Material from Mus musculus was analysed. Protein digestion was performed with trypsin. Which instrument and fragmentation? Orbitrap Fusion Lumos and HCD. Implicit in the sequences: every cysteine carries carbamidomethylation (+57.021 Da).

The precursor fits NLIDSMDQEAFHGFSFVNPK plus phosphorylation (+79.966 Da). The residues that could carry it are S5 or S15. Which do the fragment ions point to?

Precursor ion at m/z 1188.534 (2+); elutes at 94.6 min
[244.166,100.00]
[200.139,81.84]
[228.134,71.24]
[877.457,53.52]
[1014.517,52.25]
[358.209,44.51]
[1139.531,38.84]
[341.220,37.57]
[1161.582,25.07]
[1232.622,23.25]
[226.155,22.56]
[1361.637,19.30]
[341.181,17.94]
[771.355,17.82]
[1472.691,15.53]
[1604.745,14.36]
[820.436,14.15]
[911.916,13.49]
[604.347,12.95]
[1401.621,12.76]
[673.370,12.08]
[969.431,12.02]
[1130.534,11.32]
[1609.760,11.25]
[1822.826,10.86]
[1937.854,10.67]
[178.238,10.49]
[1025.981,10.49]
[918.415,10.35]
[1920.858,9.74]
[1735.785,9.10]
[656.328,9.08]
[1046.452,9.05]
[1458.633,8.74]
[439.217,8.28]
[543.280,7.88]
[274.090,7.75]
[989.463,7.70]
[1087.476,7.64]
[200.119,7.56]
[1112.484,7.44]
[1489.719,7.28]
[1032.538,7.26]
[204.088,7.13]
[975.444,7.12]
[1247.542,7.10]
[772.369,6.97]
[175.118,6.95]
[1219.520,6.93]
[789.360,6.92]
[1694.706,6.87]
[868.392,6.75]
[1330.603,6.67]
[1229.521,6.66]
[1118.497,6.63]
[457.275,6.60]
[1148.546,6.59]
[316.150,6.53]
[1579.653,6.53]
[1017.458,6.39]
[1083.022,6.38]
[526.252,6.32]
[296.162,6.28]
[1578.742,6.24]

The site is S15, that is, NLIDSMDQEAFHGFS(ph)FVNPK. Putting the modification on S15 matches y6 at 771.355, y7 at 918.415 and b12 at 1401.621; putting it on S5 does not.

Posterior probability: 90%
Identified fragments:
y2 244.166
y3 358.209
y4 457.275
y5 604.347
y6 771.355
y7 918.415
y8 975.444
y9 1112.484
y11 1330.603
b2 228.134
b3 341.220
b5 543.280
b7 789.360
b9 1046.452
b12 1401.621
b13 1458.633
y2-H2O 226.155
y3-NH3 341.181
y6-H3PO4 673.370
y7-H3PO4 820.436
y8-H3PO4 877.457
y9-H3PO4 1014.517
y10-H3PO4 1161.582
y11-H3PO4 1232.622
y13-H3PO4 1489.719
y14-H3PO4 1604.745
y15-H3PO4 1735.785
y15-H3PO4++ 868.392
y16-H3PO4 1822.826
y16-H3PO4++ 911.916
y17-H3PO4 1937.854
y17-H3PO4++ 969.431
y18-H3PO4++ 1025.981
b4-NH3 439.217
b5-NH3 526.252
b11-NH3 1247.542
b17-H3PO4 1920.858
a2 200.139
p-H3PO4++ 1139.531
int IDS 316.150